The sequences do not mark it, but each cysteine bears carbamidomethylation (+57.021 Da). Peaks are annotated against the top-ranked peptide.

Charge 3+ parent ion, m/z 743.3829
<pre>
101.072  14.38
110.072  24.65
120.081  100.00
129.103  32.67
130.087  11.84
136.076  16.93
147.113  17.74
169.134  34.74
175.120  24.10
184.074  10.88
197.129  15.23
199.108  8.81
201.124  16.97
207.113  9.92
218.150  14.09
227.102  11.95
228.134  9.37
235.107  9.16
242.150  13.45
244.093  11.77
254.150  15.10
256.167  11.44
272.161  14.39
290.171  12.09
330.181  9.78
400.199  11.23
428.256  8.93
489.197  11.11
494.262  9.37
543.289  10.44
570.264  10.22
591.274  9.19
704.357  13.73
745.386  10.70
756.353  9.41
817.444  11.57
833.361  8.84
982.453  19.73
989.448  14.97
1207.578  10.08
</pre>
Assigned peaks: immonium H (110.072), immonium F (120.081), y1-H2O (129.103), y1-NH3 (130.087), y1 (147.113), int GLG (228.134), int LGA (242.150), b3-H2O (254.150), b3 (272.161), y2 (290.171), y11 (1207.578)
ID: ASIPVTTTLHGLGAFDELDE(me)K
Reliability: 0.40
Observed mass: 2227.127 Da

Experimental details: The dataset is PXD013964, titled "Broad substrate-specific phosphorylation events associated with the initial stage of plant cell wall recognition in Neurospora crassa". Sample: Neurospora crassa. Conditions of this sample: strain: FGSC 2489; genotype: wild type; medium: Vogel's salts, pre-grown on 2% sucrose; treatment: D-galacturonic acid + L-rhamnose; dose: 1 mM each; time: 2 minute. The peptides result from digestion with trypsin. Instrument used: Q Exactive.